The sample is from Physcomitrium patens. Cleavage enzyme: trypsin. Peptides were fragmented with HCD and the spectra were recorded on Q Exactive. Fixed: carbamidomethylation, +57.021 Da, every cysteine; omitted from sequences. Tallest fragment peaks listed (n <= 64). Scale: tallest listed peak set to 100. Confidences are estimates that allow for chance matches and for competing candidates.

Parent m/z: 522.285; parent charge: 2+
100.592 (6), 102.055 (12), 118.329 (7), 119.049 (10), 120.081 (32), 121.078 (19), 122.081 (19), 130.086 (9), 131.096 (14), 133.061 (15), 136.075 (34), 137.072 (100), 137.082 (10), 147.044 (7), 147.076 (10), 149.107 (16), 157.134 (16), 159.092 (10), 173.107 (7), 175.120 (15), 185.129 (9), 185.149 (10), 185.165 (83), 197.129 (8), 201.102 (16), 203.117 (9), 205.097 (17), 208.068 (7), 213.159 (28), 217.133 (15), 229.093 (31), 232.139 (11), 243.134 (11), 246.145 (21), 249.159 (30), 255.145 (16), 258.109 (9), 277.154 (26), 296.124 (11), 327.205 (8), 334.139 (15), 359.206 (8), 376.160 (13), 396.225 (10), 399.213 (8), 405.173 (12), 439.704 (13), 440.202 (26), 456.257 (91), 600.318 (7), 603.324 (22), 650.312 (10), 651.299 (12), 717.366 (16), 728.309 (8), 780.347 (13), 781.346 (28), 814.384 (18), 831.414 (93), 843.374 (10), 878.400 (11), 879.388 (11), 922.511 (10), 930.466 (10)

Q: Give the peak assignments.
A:
* 120.081 = imm F
* 175.120 = y1
* 185.165 = a2
* 213.159 = b2
* 255.145 = y2-NH3
* 327.205 = b3
* 359.206 = y3
* 376.160 = int NNF
* 456.257 = y4
* 603.324 = y5
* 717.366 = y6
* 814.384 = y7-NH3
* 831.414 = y7
* 930.466 = y8

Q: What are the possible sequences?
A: LVNNFPSPR
Chance of being right: 99%

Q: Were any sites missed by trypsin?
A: It has none.

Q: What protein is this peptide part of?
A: Bicarbonate transporter-like transmembrane domain-containing protein (LOC112291869, A0A7I4ATU0), residues 424 to 432.

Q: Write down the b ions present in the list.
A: b2 and b3.